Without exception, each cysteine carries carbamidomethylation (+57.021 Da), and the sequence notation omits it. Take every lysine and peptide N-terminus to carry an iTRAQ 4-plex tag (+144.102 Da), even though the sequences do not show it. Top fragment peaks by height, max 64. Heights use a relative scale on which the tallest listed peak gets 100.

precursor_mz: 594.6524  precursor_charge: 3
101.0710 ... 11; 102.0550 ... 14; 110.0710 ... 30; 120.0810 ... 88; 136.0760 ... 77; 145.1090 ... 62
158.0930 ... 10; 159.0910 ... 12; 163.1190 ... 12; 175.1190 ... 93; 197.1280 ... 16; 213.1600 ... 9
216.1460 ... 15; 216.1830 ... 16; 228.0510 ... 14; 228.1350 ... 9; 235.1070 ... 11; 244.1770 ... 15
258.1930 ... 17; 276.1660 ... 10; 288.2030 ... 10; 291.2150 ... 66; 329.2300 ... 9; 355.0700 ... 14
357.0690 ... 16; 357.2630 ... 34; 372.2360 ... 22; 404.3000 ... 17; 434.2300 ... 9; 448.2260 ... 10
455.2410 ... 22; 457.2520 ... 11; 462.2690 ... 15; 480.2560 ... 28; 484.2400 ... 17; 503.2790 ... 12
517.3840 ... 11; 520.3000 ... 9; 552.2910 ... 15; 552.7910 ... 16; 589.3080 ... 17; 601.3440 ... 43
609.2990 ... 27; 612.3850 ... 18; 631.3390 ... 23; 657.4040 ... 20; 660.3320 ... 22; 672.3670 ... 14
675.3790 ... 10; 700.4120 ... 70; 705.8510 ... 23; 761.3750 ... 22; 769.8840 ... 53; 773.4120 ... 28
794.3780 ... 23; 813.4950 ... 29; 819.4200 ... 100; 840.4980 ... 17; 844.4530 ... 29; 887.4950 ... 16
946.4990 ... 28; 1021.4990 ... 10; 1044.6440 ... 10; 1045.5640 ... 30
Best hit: VQMQLETELQQLR with a sodium ion in place of a proton (+21.982 Da); the site is not settled
Confidence: probable, 90%
Organism: Mus musculus
Fragment assignments: 175.1190 -> y1, 288.2030 -> y2, 657.4040 -> y5, 887.4950 -> y7, 705.8510 -> y11 2+, 769.8840 -> y12 2+, 244.1770 -> b1, 372.2360 -> b2, 503.2790 -> b3, 631.3390 -> b4, 158.0930 -> y1-NH3, 1021.4990 -> y8-NH3, 761.3750 -> y12-NH3 2+, 216.1830 -> a1, 101.0710 -> immonium Q, 102.0550 -> immonium E, 145.1090 -> cleaved tag

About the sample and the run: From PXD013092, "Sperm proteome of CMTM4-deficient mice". This one is from Mus musculus. The proteins were cleaved with trypsin. The measurements were made on Q Exactive.